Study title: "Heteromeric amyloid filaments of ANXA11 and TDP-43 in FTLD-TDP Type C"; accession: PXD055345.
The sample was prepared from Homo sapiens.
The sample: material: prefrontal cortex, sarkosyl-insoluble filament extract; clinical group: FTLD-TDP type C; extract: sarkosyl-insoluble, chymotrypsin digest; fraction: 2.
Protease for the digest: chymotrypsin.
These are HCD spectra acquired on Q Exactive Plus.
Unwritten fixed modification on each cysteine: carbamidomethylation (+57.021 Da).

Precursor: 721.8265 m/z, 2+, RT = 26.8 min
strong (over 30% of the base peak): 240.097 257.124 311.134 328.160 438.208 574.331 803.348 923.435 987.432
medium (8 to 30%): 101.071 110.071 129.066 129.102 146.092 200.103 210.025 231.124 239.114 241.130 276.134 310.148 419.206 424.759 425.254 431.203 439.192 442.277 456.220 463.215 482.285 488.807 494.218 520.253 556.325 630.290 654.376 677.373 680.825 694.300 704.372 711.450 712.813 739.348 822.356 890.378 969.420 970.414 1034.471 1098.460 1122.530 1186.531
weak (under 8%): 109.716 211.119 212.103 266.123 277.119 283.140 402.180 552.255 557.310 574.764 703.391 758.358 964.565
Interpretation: QQAQPSPM[+15.9949]QHQF, probability 0.99
PTMs: oxidation on M8; Matched intensity: 63%; Cleavages seen: 6 of 11; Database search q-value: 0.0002; Observed mass: 1441.638 Da; Residues whose order the peaks leave open: P7-Q9, H10-F12
Interpreted peaks: 101.071 is a1 | 110.071 is immonium H | 200.103 is QA internal | 239.114 is b2-H2O | 240.097 is b2-NH3 | 257.124 is b2 | 266.123 is QH internal | 276.134 is y2-H2O | 277.119 is y2-NH3 | 310.148 is b3-H2O | 311.134 is b3-NH3 | 328.160 is b3 | 402.180 is y6 2+ | 431.203 is y3 | 438.208 is b4-H2O | 439.192 is b4-NH3 | 456.220 is b4 | 494.218 is y8 2+ | 694.300 is PSPM[+15.9949]QH internal | 712.813 is precursor-H2O 2+ | 739.348 is y6-CH4SO | 803.348 is y6 | 890.378 is y7 | 923.435 is y8-CH4SO | 969.420 is y8-H2O | 970.414 is y8-NH3 | 987.432 is y8 | 1098.460 is y9-NH3 | 1122.530 is y10-CH4SO | 1186.531 is y10